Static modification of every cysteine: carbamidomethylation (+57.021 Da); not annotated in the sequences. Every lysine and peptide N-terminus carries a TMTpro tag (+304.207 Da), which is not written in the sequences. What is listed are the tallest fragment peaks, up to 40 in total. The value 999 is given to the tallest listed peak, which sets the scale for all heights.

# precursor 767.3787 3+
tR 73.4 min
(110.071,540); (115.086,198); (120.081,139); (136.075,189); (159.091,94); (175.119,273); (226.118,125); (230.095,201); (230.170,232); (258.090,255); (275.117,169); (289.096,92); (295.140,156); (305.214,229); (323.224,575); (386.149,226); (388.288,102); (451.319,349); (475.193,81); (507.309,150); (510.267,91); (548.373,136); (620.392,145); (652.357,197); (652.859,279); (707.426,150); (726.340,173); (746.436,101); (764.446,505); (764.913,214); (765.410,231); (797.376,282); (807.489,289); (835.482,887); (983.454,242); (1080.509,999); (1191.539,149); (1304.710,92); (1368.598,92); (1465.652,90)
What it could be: {"TTLSGAPCQPWASEATYR": "firm, 99%"}
Molecular formula: C94[13C]7H155N25[15N]2O32S
Precursor error: -3.7 ppm
Intensity explained: 62%
Protein match: Coagulation factor XII (F12, P00748)
Protein positions: 231-248
Residues the ladder does not order: T1-T2, C8-Q9, S13-E14, A15-Y17
Peaks accounted for: 1080.509 y9 | 835.482 b6 | 764.446 b5 | 807.489 a6 | 797.376 y7 | 175.119 y1 | 258.090 int(PC) | 983.454 y8 | 305.214 whole tag | 386.149 int(PCQ) | 230.095 int(PC-CO) | 136.075 immonium Y | 726.340 y6 | 507.309 b2 | 707.426 b4 | 1191.539 y10-NH3 | 620.392 b3 | 226.118 int(QP) | 746.436 b5-H2O | 159.091 immonium W | 1368.598 y11 | 289.096 int(CQ) | 510.267 y4 | 1465.652 y12

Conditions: Sample from Homo sapiens. Proteolysis was carried out with trypsin. Spectra from Orbitrap Exploris 480, fragmentation method HCD.